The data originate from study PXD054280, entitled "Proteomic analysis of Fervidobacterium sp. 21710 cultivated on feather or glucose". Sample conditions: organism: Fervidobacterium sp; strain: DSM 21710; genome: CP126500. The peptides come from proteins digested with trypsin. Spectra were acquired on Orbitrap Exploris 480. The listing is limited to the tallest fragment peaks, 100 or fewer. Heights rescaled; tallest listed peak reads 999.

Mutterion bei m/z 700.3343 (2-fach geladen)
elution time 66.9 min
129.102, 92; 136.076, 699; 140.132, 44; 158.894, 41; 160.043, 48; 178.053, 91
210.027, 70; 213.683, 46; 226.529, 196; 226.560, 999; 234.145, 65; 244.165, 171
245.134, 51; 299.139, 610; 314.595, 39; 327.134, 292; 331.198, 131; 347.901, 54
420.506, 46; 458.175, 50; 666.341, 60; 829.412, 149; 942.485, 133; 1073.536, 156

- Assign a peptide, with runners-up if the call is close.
  YYMLYTAYSPK, 0.99

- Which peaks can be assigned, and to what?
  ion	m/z
imm Y	136.076
a2	299.139
b2	327.134
y2	244.165
y9	1073.536
y7	829.412
y8	942.485
y3	331.198
y1-H2O	129.102
y6	666.341
internal ML	245.134
b3	458.175

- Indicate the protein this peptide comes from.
  Glycosidase (ENL60_01215, A0A832IM57, Fervidobacterium pennivorans), residues 96 to 106; the same sequence is also encoded elsewhere (other genes: 3).

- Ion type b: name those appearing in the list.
  b2 and b3.

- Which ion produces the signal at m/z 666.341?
  The peak at m/z 666.341 is the ion y6, which here means the last 6 residues (TAYSPK), charge 1+.

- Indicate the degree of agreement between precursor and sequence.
  Taking 700.3338 as the calculated m/z, the error equals +0.8 ppm.